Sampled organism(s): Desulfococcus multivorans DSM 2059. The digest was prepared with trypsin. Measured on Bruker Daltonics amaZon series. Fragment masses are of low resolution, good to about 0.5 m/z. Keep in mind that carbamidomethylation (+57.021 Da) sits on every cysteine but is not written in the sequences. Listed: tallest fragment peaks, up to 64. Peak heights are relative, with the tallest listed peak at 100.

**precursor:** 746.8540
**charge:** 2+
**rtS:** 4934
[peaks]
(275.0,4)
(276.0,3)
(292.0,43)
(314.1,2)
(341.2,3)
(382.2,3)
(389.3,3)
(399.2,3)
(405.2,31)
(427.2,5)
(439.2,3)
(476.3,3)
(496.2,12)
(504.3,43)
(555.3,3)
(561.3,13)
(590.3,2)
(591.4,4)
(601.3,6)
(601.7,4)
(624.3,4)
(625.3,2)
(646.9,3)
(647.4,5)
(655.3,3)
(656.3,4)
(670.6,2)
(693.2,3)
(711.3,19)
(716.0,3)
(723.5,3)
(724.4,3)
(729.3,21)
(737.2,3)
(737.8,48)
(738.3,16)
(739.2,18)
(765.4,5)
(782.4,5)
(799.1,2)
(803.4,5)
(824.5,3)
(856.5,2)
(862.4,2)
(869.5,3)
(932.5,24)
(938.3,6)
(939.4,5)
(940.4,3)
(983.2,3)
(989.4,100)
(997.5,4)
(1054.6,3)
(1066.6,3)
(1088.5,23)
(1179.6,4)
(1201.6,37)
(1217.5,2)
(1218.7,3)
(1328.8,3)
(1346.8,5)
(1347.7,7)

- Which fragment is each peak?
  989.4 (y9), 737.8 (prec-H2O++), 504.3 (y4 or b4), 292.0 (b2), 1201.6 (y11), 405.2 (b3), 932.5 (y8), 1088.5 (y10), 561.3 (b5), 601.3 (y11++), 591.4 (y5), 275.0 (b2-NH3), 476.3 (a4), 389.3 (y3), 1217.5 (b11)

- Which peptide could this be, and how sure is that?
  YQLVGPDESDIEK
Assignment confidence: secure
Lower-ranked matches: nothing close

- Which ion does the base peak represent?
  The peak at m/z 989.4 is y9: the last 9 residues (GPDESDIEK), charge 1+.

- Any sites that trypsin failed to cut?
  No site was missed.

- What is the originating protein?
  Transcription elongation factor GreA (greA, S7TX42), residues 104 to 116.

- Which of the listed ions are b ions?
  b2, b3, b5 and b11.